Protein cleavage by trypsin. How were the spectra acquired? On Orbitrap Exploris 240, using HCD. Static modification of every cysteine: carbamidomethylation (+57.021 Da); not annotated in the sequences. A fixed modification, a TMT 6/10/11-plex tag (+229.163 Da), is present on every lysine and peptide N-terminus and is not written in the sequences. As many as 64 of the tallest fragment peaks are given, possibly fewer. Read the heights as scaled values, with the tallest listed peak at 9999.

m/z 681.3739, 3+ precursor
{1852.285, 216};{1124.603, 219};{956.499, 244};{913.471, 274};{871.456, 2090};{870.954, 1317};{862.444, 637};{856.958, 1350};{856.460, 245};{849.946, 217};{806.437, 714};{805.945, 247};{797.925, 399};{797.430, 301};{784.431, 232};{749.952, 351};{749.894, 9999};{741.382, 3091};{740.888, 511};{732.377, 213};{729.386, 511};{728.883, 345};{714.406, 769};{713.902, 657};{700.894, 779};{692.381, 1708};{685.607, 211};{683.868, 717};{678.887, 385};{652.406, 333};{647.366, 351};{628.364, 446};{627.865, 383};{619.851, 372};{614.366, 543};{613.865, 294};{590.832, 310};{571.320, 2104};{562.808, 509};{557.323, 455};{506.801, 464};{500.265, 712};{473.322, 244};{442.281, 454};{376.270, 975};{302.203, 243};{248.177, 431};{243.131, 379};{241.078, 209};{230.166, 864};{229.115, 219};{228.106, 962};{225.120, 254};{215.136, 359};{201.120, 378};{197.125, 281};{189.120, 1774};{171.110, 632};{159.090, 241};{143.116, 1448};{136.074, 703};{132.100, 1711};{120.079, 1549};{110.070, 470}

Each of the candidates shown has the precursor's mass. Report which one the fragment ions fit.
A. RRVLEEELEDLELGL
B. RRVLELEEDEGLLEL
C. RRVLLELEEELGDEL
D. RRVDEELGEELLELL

A fits best.

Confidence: firm, 99%
Annotation: 132.100 = y1 +L, 189.120 = y2 +G, 302.203 = y3 +L, 442.281 = b5++, 506.801 = b6++ +E, 571.320 = b7++ +E, 627.865 = b8++ +L, 692.381 = b9++ +E, 749.894 = b10++ +D, 806.437 = b11++ +L, 870.954 = b12++ +E, 171.110 = y2-H2O, 1124.603 = b7-NH3, 562.808 = b7-NH3++, 683.868 = b9-NH3++, 740.888 = b10-H2O++, 741.382 = b10-NH3++, 797.430 = b11-H2O++, 797.925 = b11-NH3++, 862.444 = b12-NH3++, 201.120 = int(DL-CO), 215.136 = int(LE-CO), 225.120 = int(LE-H2O), 229.115 = int(DL), 243.131 = int(LE), 230.166 = intact tag, 628.364 = b8++ iso1, 871.456 = b12++ iso1